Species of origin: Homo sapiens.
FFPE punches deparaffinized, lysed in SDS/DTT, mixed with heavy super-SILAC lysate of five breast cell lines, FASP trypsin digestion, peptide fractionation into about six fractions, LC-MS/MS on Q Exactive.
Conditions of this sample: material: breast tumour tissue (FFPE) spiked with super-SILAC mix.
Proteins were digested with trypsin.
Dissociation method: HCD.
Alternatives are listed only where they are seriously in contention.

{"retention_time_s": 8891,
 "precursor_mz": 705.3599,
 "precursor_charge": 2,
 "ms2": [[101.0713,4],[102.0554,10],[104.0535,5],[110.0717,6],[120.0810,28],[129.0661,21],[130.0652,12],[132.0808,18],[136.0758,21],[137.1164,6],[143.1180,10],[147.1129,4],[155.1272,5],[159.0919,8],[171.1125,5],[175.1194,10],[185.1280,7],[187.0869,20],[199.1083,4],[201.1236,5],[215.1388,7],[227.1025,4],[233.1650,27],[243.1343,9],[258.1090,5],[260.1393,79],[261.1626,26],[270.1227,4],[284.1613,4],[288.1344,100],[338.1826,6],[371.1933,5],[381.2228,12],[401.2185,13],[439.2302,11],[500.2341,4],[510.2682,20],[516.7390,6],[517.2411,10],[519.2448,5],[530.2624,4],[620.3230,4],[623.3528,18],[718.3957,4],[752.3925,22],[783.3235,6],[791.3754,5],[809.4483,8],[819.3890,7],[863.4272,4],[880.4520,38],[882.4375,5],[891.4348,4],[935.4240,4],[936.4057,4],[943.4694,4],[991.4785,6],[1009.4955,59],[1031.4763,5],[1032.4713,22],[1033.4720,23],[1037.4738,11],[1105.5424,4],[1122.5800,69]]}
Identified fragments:
* 175.12 = y1 +R
* 338.18 = y2 +Y
* 439.23 = y3 +T
* 510.27 = y4 +A
* 623.35 = y5 +I
* 752.39 = y6 +E
* 880.45 = y7 +Q
* 1009.50 = y8 +E
* 1122.58 = y9 +L
* 863.43 = y7-NH3
* 991.48 = y8-H2O
* 371.19 = internal-LEQ
* 500.23 = internal-LEQE
* 101.07 = immonium Q
* 102.06 = immonium E
* 104.05 = immonium M
* 136.08 = immonium Y
ID: MRLEQEIATYR
Confidence: 90%
Other candidates: nothing close
Formula: C60H100N18O19S | Bonds covered: 9 of 10 | From protein: Keratin-like protein KRT222 (KRT222, Q8N1A0) | Protein positions: 130-140 | Organism: Homo sapiens